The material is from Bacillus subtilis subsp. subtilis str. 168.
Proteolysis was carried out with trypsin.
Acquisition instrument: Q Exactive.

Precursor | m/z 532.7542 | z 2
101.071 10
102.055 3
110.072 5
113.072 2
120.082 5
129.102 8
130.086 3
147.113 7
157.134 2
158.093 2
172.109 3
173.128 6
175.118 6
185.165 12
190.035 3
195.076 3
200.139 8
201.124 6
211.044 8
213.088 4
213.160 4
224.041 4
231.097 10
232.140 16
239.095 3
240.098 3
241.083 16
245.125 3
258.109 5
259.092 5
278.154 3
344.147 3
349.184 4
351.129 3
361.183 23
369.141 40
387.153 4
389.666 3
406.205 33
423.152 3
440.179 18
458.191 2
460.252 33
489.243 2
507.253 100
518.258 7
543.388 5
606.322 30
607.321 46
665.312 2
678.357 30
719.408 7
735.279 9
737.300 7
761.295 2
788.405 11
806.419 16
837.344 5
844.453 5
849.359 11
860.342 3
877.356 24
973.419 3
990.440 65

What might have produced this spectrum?
1) EEQAFVEGR, probability 0.99

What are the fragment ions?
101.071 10 imm(Q)
102.055 3 a1
110.072 5 n/a
113.072 2 n/a
120.082 5 imm(F)
129.102 8 n/a
130.086 3 n/a
147.113 7 n/a
157.134 2 n/a
158.093 2 y1-NH3
172.109 3 n/a
173.128 6 n/a
175.118 6 y1
185.165 12 n/a
190.035 3 n/a
195.076 3 n/a
200.139 8 n/a
201.124 6 n/a
211.044 8 n/a
213.088 4 n/a
213.160 4 n/a
224.041 4 n/a
231.097 10 a2
232.140 16 y2
239.095 3 n/a
240.098 3 n/a
241.083 16 b2-H2O
245.125 3 n/a
258.109 5 n/a
259.092 5 b2
278.154 3 n/a
344.147 3 n/a
349.184 4 n/a
351.129 3 n/a
361.183 23 y3
369.141 40 b3-H2O
387.153 4 b3
389.666 3 n/a
406.205 33 n/a
423.152 3 n/a
440.179 18 b4-H2O
458.191 2 b4
460.252 33 y4
489.243 2 n/a
507.253 100 n/a
518.258 7 n/a
543.388 5 n/a
606.322 30 n/a
607.321 46 y5
665.312 2 n/a
678.357 30 y6
719.408 7 n/a
735.279 9 n/a
737.300 7 n/a
761.295 2 n/a
788.405 11 y7-H2O
806.419 16 y7
837.344 5 n/a
844.453 5 n/a
849.359 11 n/a
860.342 3 n/a
877.356 24 n/a
973.419 3 n/a
990.440 65 n/a

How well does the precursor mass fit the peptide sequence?
The theoretical value, m/z 532.7540, yields a relative error of +0.4 ppm.